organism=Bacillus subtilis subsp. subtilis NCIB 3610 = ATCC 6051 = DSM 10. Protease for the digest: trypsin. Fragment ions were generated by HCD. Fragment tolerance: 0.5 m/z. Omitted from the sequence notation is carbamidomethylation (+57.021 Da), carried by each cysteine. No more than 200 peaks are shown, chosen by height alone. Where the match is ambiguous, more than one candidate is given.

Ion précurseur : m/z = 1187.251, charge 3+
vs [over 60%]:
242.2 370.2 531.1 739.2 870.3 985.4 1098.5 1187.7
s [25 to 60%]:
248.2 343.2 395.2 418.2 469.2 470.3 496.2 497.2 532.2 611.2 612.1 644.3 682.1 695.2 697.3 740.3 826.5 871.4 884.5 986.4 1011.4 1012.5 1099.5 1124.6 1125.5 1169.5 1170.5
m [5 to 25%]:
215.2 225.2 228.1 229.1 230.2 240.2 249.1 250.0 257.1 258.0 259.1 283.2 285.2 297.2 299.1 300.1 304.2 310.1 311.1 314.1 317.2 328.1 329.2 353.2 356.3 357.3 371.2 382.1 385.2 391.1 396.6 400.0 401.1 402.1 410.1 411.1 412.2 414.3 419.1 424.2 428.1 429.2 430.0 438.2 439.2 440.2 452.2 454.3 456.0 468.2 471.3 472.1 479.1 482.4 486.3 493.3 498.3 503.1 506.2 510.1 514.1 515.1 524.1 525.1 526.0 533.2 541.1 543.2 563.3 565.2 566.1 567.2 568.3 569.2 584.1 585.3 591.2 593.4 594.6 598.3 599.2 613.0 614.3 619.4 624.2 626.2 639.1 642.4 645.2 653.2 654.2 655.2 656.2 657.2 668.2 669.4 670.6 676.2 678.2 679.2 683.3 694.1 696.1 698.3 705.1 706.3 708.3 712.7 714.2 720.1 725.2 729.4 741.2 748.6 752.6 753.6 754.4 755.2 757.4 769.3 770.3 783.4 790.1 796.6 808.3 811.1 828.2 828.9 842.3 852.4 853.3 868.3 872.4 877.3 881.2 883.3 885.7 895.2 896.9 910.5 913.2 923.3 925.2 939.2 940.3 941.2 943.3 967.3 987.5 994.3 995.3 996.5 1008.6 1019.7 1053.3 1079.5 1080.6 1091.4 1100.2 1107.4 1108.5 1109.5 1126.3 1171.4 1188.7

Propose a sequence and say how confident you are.
LQQVDLENALITSDNIYFAQNALDMGADTFTK
Match confidence: 99%

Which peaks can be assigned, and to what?
- 248.2: y2
- 395.2: y3
- 496.2: y4
- 611.2: y5
- 739.2: y7
- 870.3: y8
- 985.4: y9
- 1098.5: y10
- 1169.5: y11
- 242.2: b2
- 370.2: b3
- 469.2: b4
- 697.3: b6
- 826.5: b7
- 1011.4: b9
- 1124.6: b10
- 884.5: b16++
- 371.2: b3 isotope
- 698.3: b6 isotope
- 740.3: y7 isotope
- 986.4: y9 isotope
- 1012.5: b9 isotope
- 1099.5: y10 isotope